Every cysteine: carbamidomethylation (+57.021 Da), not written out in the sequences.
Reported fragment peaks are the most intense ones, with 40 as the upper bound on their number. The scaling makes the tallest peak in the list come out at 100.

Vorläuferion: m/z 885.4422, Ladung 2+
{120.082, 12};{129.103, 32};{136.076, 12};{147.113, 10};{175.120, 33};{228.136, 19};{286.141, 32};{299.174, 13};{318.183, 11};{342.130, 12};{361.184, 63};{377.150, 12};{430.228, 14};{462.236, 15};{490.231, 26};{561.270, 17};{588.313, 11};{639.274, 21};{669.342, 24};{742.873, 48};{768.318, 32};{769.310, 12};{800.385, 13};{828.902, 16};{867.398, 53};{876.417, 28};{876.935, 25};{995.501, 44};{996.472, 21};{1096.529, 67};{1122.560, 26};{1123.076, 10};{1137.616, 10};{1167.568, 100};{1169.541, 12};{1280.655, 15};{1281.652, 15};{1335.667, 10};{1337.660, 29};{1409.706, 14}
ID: IGDFGLATKVEYDGER (prob. 0.99)
Modified residues: none
Molecular formula: C78H120N20O27
Theoretical neutral mass: 1768.8632 Da
Explained intensity: 70%
Bonds covered: 12 of 15
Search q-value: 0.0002
Source protein: Serine/threonine-protein kinase PLK1 (PLK1, P53350)
Residues: 192-207
Species: Homo sapiens
Observed mass: 1768.870 Da
Stretches of unproven order: T8-K9, Y12-D13, G14-E15
Matched peaks: imm F at 120.08, imm Y at 136.08, y1 at 175.12, b3 at 286.14, int(FGL) at 318.18, y3 at 361.18, int(GDFG) at 377.15, a5 at 462.24, b5 at 490.23, y5 at 639.27, y12²⁺ at 669.34, y13²⁺ at 742.87, y6 at 768.32, y14²⁺ at 800.39, y15²⁺ at 828.90, y7 at 867.40, prec-NH3²⁺ at 876.94, y9 at 1096.53, y10 at 1167.57, y11 at 1280.66, y11 13C at 1281.65, y12 at 1337.66, b13 at 1409.71

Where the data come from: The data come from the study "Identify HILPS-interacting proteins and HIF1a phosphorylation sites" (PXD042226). Material from Homo sapiens was analysed. The study investigates how the hypoxia-induced long non-coding RNA HILPS promotes cell survival under hypoxia. Proteins bound to biotinylated sense HILPS RNA were compared with an antisense RNA control by pull-down and mass spectrometry. In a separate experiment, in vitro kinase reactions of recombinant GST-HIF1a with active PLK1 (T210D) or kinase-dead PLK1 (K82R) were analysed to map HIF1a phosphorylation sites. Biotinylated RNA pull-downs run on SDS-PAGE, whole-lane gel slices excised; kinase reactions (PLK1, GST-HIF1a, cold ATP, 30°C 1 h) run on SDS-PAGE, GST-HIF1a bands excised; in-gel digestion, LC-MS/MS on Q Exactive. Sample details: material: RNA pull-down eluate; treatment: bait: biotinylated sense HILPS RNA. Enzyme used for proteolysis: trypsin. MS instrument: Q Exactive | fragmentation: HCD.